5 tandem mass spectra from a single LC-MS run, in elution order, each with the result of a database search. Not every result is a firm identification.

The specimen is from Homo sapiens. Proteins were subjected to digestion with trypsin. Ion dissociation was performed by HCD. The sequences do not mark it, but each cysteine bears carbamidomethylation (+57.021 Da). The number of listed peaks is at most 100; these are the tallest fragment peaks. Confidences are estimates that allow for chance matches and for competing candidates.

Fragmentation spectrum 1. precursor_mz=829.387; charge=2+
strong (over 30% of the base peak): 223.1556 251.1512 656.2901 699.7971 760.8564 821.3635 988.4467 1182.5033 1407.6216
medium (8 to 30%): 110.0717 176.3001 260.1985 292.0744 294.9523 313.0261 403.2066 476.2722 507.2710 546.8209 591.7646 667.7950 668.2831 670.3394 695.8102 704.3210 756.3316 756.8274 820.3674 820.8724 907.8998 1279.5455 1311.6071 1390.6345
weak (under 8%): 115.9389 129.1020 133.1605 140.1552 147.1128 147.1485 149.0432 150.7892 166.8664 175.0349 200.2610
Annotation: 147.1128 is y1 +K, 260.1985 is y2 +I, 476.2722 is y4 +SE, 988.4467 is y8, 1279.5455 is y10 +QY, 1407.6216 is y11 +Q, 704.3210 is y11++, 760.8564 is y12++ +I, 251.1512 is b2 +HI, 507.2710 is b4 +QQ, 670.3394 is b5 +Y, 1182.5033 is b9, 591.7646 is b9++, 699.7971 is b11++ +SE, 756.3316 is b12++ +I, 129.1020 is y1-H2O, 695.8102 is y11-NH3++, 223.1556 is a2, 820.3674 is precursor-H2O++, 820.8724 is precursor-NH3++, 110.0717 is immonium H, 756.8274 is b12++ isotope
Ranking: {"HIQQYHMEDSEIK": "secure, 99%"}
PTMs: none
Precursor neutral mass: 1656.759 Da
Order not shown by the fragments: H6-D9, S10-E11

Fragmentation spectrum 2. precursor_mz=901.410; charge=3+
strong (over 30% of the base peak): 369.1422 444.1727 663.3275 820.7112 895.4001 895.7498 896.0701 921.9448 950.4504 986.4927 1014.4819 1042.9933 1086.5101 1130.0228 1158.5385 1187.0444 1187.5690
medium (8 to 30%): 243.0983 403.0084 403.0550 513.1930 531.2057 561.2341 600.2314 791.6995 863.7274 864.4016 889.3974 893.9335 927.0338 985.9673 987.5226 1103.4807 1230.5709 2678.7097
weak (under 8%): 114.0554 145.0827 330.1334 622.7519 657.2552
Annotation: 663.3275 is y13++, 921.9448 is y20++, 950.4504 is y21++ +G, 985.9673 is y22++ +A, 1014.4819 is y23++ +G, 1042.9933 is y24++ +G, 1086.5101 is y25++ +S, 1130.0228 is y26++ +S, 1158.5385 is y27++ +G, 1187.0444 is y28++ +G, 791.6995 is y28+++, 1230.5709 is y29++ +S, 820.7112 is y29+++, 863.7274 is y30+++ +E, 114.0554 is b1 +[Acetyl]-A, 243.0983 is b2 +E, 330.1334 is b3 +S, 444.1727 is b5 +GG, 531.2057 is b6 +S, 369.1422 is b4-H2O, 513.1930 is b6-H2O, 600.2314 is b7-H2O, 657.2552 is b8-H2O, 895.4001 is precursor-H2O+++
Ranking: {"[Acetyl]-AESGGSSGGAGGGGAFGAGPGPERPNSTADK": "probable, 90%"}
PTMs: acetylation on the N-terminus
Precursor neutral mass: 2701.208 Da
Order not shown by the fragments: G12-A18, G19-K31

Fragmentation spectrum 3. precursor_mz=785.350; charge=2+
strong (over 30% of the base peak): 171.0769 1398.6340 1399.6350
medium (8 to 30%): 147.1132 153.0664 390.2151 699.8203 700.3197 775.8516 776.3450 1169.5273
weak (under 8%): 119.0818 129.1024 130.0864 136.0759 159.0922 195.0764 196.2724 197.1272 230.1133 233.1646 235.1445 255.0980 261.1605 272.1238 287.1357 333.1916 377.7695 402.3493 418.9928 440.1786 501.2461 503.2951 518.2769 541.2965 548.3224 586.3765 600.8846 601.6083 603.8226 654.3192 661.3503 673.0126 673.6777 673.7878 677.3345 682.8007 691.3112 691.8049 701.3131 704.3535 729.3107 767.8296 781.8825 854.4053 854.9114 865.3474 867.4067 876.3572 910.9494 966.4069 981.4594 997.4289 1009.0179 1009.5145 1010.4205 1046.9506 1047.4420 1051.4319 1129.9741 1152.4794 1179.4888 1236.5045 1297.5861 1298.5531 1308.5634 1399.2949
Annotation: 147.1132 is y1 +K, 333.1916 is y2 +W, 390.2151 is y3 +G, 518.2769 is y4 +Q, 704.3535 is y5 +W, 867.4067 is y6 +Y, 981.4594 is y7 +N, 1169.5273 is y9 +GM, 1297.5861 is y10 +Q, 1398.6340 is y11 +T, 699.8203 is y11++, 129.1024 is y1-H2O, 130.0864 is y1-NH3, 501.2461 is y4-NH3, 691.3112 is y11-NH3++, 255.0980 is b2-H2O, 440.1786 is b4-H2O, 776.3450 is precursor-H2O++, 287.1357 is int. TQG, 136.0759 is immonium Y, 159.0922 is immonium W, 700.3197 is y11++ isotope, 1399.6350 is y11 isotope
Ranking: {"[Acetyl]-ETQGMNYWQGWK": "probable, 90%"}
PTMs: acetylation on the N-terminus
Precursor neutral mass: 1568.685 Da
Order not shown by the fragments: G4-M5

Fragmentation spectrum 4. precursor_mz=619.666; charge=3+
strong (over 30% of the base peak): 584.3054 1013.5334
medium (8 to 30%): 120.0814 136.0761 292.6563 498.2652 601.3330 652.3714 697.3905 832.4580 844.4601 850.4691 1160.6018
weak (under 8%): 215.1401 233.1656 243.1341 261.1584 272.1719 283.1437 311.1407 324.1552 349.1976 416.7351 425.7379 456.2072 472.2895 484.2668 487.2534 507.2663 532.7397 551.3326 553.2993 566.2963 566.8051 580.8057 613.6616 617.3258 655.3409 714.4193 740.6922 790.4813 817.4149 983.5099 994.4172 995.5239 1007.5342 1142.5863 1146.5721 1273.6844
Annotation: 261.1584 is y2 +NK, 487.2534 is y4 +PE, 584.3054 is y5 +P, 292.6563 is y5++, 697.3905 is y6 +L, 349.1976 is y6++, 844.4601 is y7 +F, 652.3714 is b7, 850.4691 is b9 +PT, 1013.5334 is b10 +Y, 1160.6018 is b11 +F, 1273.6844 is b12 +L, 566.2963 is y5-H2O, 832.4580 is b9-H2O, 995.5239 is b10-H2O, 1142.5863 is b11-H2O, 613.6616 is precursor-H2O+++, 215.1401 is int. EL-CO, 243.1341 is int. EL, 283.1437 is int. YF-CO, 311.1407 is int. YF, 324.1552 is int. PPE, 553.2993 is int. PVGGEL, 120.0814 is immonium F, 136.0761 is immonium Y
Ranking: {"VPVGGELPTYFLPPENK": "probable, 90%"}
PTMs: none
Precursor neutral mass: 1855.976 Da
Order not shown by the fragments: V1-L7, P8-T9, P14-E15, N16-K17

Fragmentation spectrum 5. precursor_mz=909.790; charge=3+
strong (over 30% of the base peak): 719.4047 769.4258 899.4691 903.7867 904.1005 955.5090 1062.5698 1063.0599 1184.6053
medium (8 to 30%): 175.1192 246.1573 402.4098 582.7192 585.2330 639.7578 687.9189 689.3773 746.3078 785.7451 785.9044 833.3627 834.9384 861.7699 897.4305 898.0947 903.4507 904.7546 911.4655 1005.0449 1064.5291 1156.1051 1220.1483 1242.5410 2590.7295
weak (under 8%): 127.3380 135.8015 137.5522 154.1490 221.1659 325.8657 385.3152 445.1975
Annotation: 769.4258 is y14++, 834.9384 is y15++ +M, 899.4691 is y16++ +Q[Deamidated], 1063.0599 is y19++ +DVI, 1156.1051 is y20++ +W, 1184.6053 is y21++ +G, 1220.1483 is y22++ +A, 861.7699 is y24+++ +GS, 903.7867 is precursor-H2O+++
Ranking: {"GSGSAGWDVIQ[Deamidated]MTPQEIAVNLRPGDK": "uncertain, 50%"}
Precursor neutral mass: 2726.348 Da